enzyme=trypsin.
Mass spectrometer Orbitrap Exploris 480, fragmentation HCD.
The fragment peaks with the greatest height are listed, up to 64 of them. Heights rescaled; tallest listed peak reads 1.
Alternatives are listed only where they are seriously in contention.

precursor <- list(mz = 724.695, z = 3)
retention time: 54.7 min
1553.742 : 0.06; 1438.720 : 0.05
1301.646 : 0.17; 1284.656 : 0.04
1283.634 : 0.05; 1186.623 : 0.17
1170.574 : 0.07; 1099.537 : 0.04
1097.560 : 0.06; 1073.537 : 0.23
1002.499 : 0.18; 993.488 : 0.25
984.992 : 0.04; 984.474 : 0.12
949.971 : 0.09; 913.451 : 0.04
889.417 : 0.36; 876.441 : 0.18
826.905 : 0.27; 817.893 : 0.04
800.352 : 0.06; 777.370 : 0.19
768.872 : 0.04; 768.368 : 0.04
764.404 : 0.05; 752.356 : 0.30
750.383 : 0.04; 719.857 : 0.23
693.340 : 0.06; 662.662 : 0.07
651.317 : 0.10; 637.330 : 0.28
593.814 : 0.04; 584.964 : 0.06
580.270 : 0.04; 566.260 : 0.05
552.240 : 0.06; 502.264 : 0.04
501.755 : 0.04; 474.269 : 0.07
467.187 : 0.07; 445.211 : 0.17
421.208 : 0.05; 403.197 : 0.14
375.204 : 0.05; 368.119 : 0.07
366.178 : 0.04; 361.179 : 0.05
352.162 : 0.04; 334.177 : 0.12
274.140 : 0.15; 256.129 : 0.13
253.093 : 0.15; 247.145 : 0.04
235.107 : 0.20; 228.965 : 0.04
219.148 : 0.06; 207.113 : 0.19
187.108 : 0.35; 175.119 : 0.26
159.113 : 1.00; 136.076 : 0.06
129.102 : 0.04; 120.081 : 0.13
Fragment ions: 175.119 is y1 +R; 361.179 is y3 +AD; 474.269 is y4 +I; 637.330 is y5 +Y; 752.356 is y6 +D; 889.417 is y7 +H; 445.211 is y7^2+; 1002.499 is y8 +I; 501.755 is y8^2+; 1073.537 is y9 +A; 1186.623 is y10 +L; 593.814 is y10^2+; 1301.646 is y11 +D; 1438.720 is y12 +H; 719.857 is y12^2+; 1553.742 is y13 +D; 777.370 is y13^2+; 826.905 is y14^2+ +V; 876.441 is y15^2+ +V; 949.971 is y16^2+ +F; 993.488 is y17^2+ +S; 662.662 is y17^3+; 187.108 is b2 +SV; 274.140 is b3 +S; 421.208 is b4 +F; 1099.537 is b10; 1170.574 is b11 +A; 1283.634 is y11-H2O; 817.893 is y14-H2O^2+; 256.129 is b3-H2O; 403.197 is b4-H2O; 502.264 is b5-H2O; 159.113 is a2; 207.113 is int. SF-CO; 219.148 is int. FV-CO; 235.107 is int. SF; 247.145 is int. FV; 253.093 is int. DH; 334.177 is int. VSF; 352.162 is int. VDH; 366.178 is int. HDL; 368.119 is int. DHD; 467.187 is int. VDHD; 120.081 is immonium F; 136.076 is immonium Y
Best candidate: SVSFVVDHDLAIHDYIADR
How sure: secure
Chemical formula: C97H146N26O31; Monoisotopic mass: 2171.0647 Da; Intensity explained: 87%; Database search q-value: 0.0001